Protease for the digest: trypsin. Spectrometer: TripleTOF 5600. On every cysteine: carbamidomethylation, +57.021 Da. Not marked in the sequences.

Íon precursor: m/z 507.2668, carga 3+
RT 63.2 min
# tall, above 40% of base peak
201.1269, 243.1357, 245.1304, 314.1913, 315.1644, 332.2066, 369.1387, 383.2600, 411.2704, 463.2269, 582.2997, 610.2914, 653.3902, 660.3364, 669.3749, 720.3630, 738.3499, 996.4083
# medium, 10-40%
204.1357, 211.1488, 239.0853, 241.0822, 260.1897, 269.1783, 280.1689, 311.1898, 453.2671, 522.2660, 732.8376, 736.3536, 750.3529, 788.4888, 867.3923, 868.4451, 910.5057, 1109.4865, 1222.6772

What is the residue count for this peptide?
The peptide is 13 residues long.

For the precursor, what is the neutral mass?
1518.779 Da; that is (m/z − 1.00728) times 3.

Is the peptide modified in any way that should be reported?
None to report.

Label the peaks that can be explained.
204.1357 is y2 +GK; 463.2269 is y4 +MQ; 610.2914 is y5 +F; 738.3499 is y6 +Q; 867.3923 is y7 +E; 660.3364 is y11^2+; 201.1269 is b2 +IS; 653.3902 is b6; 910.5057 is b8 +EQ; 315.1644 is y3-NH3; 280.1689 is b3-H2O; 453.2671 is int(PLLE)

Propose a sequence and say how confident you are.
ISPLLEEQFMQGK [99%]

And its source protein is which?
40S ribosomal protein S8 (A0A8C7RB43), residues 194 to 206 (shared; other genes: 4).

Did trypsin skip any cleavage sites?
Zero missed sites.